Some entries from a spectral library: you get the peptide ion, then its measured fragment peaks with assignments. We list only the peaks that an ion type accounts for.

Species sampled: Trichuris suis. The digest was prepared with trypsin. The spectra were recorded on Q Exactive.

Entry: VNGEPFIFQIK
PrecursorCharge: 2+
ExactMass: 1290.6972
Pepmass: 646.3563
mass: [101.071, 102.055, 120.081, 129.102, 130.086, 144.077, 147.113, 172.072, 186.124, 187.071, 197.092, 214.119, 217.133, 233.166, 242.151, 242.187, 245.129, 253.130, 254.114, 260.197, 261.160, 271.140, 276.134, 283.104, 301.115, 358.212, 370.245, 371.229, 372.187, 382.171, 383.158, 388.254, 389.216, 400.181, 446.769, 505.281, 535.324, 633.339, 648.407, 746.423, 795.480, 875.502, 892.528, 1078.593, 1175.620]
I: [422, 995, 1628, 1664, 773, 359, 1105, 1981, 857, 406, 1880, 4451, 1548, 544, 225, 218, 3594, 1045, 523, 1406, 529, 4297, 1836, 288, 1903, 3027, 1052, 1105, 611, 706, 640, 1263, 1620, 550, 1785, 1041, 4524, 3254, 2217, 1669, 1595, 263, 10000, 1503, 216]
assignment: ["immonium Q", "immonium E", "immonium F", "y1-H2O", "y1-NH3", "int. NG-CO", "y1", "int. NG", "a2", "int. GE", "b2-NH3", "b2", "int. PF-CO", "int. FI-CO", "int. QI", "y2-H2O", "int. PF", "b3-H2O", "b3-NH3", "y2", "int. FI", "b3", "int. FQ", "int. NGE-H2O", "int. NGE", "int. PFI", "y3-H2O", "y3-NH3", "a4", "b4-H2O", "b4-NH3", "y3", "int. IFQ", "b4", "y7²⁺", "int. PFIF", "y4", "int. PFIFQ", "y5", "int. PFIFQI", "y6", "y7-NH3", "y7", "y9", "y10-NH3"]
Chance of being right: 99%

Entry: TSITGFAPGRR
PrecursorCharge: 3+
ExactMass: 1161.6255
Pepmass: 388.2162
mass: [86.097, 112.087, 120.081, 158.093, 159.077, 161.092, 171.076, 173.129, 175.119, 187.144, 189.087, 201.124, 205.097, 215.139, 219.112, 234.638, 243.151, 278.669, 284.160, 306.145, 352.204, 380.714, 431.238, 468.267, 479.264, 485.294, 487.781, 531.299, 539.306, 556.333, 686.374, 760.423, 844.447]
I: [10000, 540, 2483, 260, 191, 1781, 246, 1224, 2386, 695, 1198, 369, 288, 570, 216, 459, 689, 367, 207, 630, 246, 1213, 4529, 1224, 253, 844, 1459, 1024, 428, 433, 258, 337, 338]
assignment: ["immonium L/I", "immonium R-NH3", "immonium F", "y1-NH3", "int. TG", "a2", "b2-H2O", "int. SI-CO", "y1", "int. IT-CO", "b2", "int. SI", "int. GF", "int. IT", "int. FA", "y4-NH3²⁺", "y4²⁺", "y5²⁺", "b3-H2O", "int. TGF", "y6²⁺", "y7²⁺", "y8²⁺", "y4-NH3", "y9-NH3²⁺", "y4", "y9²⁺", "y10²⁺", "y5-NH3", "y5", "y6-NH3", "y7", "y8-NH3"]
Chance of being right: 99%

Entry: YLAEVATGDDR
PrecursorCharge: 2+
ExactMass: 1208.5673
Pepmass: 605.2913
mass: [86.097, 102.055, 112.087, 136.076, 155.082, 157.134, 158.093, 173.093, 175.119, 185.129, 201.087, 249.160, 277.154, 290.146, 300.156, 314.171, 348.193, 449.242, 462.194, 477.235, 563.242, 616.265, 634.278, 733.346, 844.376, 862.391, 915.413, 933.427, 1046.511]
I: [4683, 476, 473, 10000, 365, 401, 520, 584, 4160, 620, 1315, 8721, 3989, 4053, 850, 600, 1407, 300, 688, 468, 2211, 312, 4980, 3796, 426, 2615, 273, 7729, 641]
assignment: ["immonium L/I", "immonium E", "immonium R-NH3", "immonium Y", "int. AT-H2O", "int. LA-CO", "y1-NH3", "int. AT", "y1", "int. LA", "int. AE", "a2", "b2", "y2", "int. AEV", "int. LAE", "b3", "a4", "y4", "b4", "y5", "y6-H2O", "y6", "y7", "y8-H2O", "y8", "y9-H2O", "y9", "y10"]
Chance of being right: 99%

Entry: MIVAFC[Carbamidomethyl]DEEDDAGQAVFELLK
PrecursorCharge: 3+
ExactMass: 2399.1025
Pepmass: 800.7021
mass: [171.113, 186.088, 187.071, 213.160, 217.137, 219.114, 227.066, 231.062, 243.134, 245.077, 245.132, 247.146, 257.125, 260.197, 276.066, 277.118, 284.199, 302.098, 308.106, 318.182, 342.094, 344.200, 356.108, 360.107, 373.280, 374.119, 376.187, 379.145, 387.242, 390.203, 405.108, 415.238, 423.133, 447.226, 465.275, 484.314, 489.147, 489.271, 494.171, 502.323, 503.287, 534.150, 534.312, 552.173, 562.308, 649.392, 722.339, 748.461, 819.498, 837.361, 930.531, 947.561, 987.555, 1004.577, 1075.617, 1190.649, 1305.674, 1325.496]
I: [891, 2231, 616, 569, 10000, 805, 632, 1044, 681, 1584, 8213, 1102, 1838, 2676, 2030, 3442, 810, 623, 1023, 1573, 1080, 5107, 647, 781, 2825, 936, 1866, 980, 673, 3115, 1677, 3533, 1390, 1660, 1089, 638, 598, 1169, 908, 2820, 648, 1311, 993, 581, 2072, 7998, 1179, 6699, 9614, 851, 1172, 1515, 1094, 6006, 1401, 759, 1188, 1176]
assignment: ["int. VA", "int. GQ", "int. DA", "int. IV", "a2", "int. AF", "int. DE-H2O", "int. DD", "int. EL", "int. DE", "b2", "int. VF", "int. AGQ", "y2", "int. C[Carbamidomethyl]D", "int. FE", "int. IVA", "int. DDA", "int. FC[Carbamidomethyl]", "int. VAF", "int. EDD-H2O", "b3", "int. DEE-H2O", "int. EDD", "y3", "int. DEE", "int. VFE", "int. AFC[Carbamidomethyl]", "a4", "int. FEL", "int. C[Carbamidomethyl]DE", "b4", "int. FC[Carbamidomethyl]D", "int. AVFE", "y8-H2O²⁺", "y4-H2O", "int. DEED", "int. VFEL", "int. AFC[Carbamidomethyl]D", "y4", "int. FELL", "int. C[Carbamidomethyl]DEE", "a5", "int. FC[Carbamidomethyl]DE", "b5", "y5", "b6", "y6", "y7", "b7", "y8-NH3", "y8", "y9-NH3", "y9", "y10", "y11", "y12", "b11"]
Chance of being right: 90%